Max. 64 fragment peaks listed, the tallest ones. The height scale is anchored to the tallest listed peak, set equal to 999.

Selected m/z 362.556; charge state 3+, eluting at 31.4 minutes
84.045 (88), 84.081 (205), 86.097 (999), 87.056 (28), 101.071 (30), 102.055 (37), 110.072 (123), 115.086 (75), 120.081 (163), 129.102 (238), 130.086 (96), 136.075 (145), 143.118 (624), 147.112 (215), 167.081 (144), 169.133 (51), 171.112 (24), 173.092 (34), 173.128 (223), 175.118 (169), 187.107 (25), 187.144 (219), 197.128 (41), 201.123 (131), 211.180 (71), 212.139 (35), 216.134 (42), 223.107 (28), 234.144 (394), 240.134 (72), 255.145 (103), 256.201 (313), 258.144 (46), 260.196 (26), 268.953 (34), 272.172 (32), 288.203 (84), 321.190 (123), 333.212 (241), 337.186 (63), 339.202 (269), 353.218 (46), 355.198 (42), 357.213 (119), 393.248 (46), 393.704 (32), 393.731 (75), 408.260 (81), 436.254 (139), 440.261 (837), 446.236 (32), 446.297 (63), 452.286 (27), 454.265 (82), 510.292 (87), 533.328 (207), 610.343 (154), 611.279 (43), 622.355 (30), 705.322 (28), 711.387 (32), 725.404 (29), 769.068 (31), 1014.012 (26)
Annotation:
147.11	y1
234.14	y2
333.21	y3
446.30	y4
533.33	y5
258.14	b2
357.21	b3
454.27	b4
129.10	y1-H2O
130.09	y1-NH3
216.13	y2-H2O
240.13	b2-H2O
339.20	b3-H2O
436.25	b4-H2O
622.36	b6-H2O
102.06	a1
84.05	E-H2O immonium
84.08	K-NH3 immonium
86.10	L/I immonium
Hits:
1) EKVPVSIVSK (0.99)
Modified residues: none
Elemental formula: C49H88N12O15
Calculated monoisotopic mass: 1084.6492 Da
Measured neutral mass: 1084.646 Da
Order not shown by the fragments: E1-K2

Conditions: Sample origin: Schistosoma mansoni. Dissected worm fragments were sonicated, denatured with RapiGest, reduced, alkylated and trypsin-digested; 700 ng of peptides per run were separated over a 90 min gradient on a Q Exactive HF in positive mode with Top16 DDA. The digestion used trypsin. The spectra were recorded on Q Exactive HF.